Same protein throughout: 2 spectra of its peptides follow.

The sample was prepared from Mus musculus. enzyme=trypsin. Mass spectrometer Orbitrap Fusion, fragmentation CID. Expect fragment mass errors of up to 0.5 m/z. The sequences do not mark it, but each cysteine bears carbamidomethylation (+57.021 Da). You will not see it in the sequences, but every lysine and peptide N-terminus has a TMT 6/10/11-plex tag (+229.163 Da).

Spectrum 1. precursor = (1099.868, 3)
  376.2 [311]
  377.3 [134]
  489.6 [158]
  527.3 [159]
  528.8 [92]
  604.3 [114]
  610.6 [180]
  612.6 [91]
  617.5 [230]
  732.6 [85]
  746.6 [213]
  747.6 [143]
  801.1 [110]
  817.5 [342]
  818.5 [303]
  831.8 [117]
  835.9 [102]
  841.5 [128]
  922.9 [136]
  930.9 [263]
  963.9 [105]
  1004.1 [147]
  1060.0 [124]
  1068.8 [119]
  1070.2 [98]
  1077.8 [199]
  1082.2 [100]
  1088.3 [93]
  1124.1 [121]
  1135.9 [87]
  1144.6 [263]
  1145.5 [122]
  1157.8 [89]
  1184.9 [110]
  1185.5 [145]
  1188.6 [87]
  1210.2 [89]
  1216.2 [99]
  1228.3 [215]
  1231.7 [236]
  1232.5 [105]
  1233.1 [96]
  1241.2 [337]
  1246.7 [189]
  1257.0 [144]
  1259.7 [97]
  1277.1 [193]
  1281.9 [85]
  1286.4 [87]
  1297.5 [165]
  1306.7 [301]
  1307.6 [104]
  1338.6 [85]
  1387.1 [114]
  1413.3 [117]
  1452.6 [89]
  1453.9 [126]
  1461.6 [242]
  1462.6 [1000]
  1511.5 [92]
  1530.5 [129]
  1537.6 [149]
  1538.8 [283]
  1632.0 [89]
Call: ALLT[Phospho]PQDEECADGDTEVDVIAEQLK (fairly confident)
Peak assignments: y5 (817.5) | b20(2+) (1241.2) | y1 (376.2) | b9 (1306.7) | y8 (1144.6) | b24(2+) (1461.6) | y3 (617.5) | y4 (746.6) | b17(2+) (1077.8) | b3 (527.3) | b11 (1537.6) | y8 M+1 (1145.5) | b19(2+) (1184.9) | b15(2+) (963.9) | b9 M+1 (1307.6) | b19-98(2+) (1135.9)

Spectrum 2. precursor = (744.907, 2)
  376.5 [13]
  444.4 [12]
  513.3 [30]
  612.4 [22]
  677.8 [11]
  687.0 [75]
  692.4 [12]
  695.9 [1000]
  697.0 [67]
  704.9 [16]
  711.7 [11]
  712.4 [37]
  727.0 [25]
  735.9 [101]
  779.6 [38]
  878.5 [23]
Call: TIS[Phospho]VSGSTAK (fairly confident); T[Phospho]ISVSGSTAK (doubtful)
Localization is not certain.
Peak assignments under the best match: prec-98(2+) (695.9) | prec-18(2+) (735.9) | b3-98 (513.3) | y7 (878.5) | b4-98 (612.4) | b2 (444.4)

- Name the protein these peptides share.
  DmX-like protein 2 (Dmxl2, Q8BPN8).